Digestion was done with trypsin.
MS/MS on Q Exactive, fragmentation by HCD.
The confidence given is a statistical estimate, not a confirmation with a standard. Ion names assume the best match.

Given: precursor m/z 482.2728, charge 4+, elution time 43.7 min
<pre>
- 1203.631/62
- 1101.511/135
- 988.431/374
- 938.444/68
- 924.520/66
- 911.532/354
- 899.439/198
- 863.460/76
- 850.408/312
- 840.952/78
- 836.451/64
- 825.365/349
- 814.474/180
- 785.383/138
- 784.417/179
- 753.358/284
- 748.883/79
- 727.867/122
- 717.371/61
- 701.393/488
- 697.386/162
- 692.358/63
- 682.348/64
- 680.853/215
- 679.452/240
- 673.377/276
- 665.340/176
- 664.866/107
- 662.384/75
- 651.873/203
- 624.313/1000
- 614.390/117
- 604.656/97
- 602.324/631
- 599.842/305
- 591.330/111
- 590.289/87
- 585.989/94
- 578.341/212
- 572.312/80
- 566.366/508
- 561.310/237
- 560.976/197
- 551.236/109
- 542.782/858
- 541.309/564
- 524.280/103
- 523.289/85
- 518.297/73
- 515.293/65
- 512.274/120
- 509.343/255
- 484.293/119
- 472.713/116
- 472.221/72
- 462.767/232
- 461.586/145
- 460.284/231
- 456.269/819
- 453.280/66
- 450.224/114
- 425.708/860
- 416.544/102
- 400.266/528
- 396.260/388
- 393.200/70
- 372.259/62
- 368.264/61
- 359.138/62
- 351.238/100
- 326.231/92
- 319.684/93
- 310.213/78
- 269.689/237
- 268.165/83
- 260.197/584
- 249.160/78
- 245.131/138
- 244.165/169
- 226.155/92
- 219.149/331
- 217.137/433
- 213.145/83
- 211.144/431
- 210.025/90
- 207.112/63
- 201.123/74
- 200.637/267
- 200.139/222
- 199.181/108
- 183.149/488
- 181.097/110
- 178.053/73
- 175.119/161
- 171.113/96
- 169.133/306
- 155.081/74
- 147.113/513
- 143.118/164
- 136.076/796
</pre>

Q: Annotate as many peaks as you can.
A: y1 +K at 147.113, y2 +L at 260.197, y6 at 697.386, y8 +AR at 924.520, y8²⁺ at 462.767, y9²⁺ +C[Carbamidomethyl] at 542.782, y10²⁺ +Y at 624.313, y10³⁺ at 416.544, y11²⁺ +L at 680.853, y13³⁺ +PL at 524.280, y15³⁺ +KG at 585.989, b2 +AV at 171.113, b5 +KGP at 453.280, b6 +L at 566.366, b7 +L at 679.452, a2 at 143.118, internal GPL at 268.165, internal KGPL at 396.260, internal YC[Carbamidomethyl]AR at 551.236, immonium Y at 136.076

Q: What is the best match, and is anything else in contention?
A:
1. AVKGPLLYC[Carbamidomethyl]ARPPQDLK - 0.99

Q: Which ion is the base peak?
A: m/z 624.313 is assigned as y10²⁺, that is, the last 10 residues (YCARPPQDLK), charge 2+.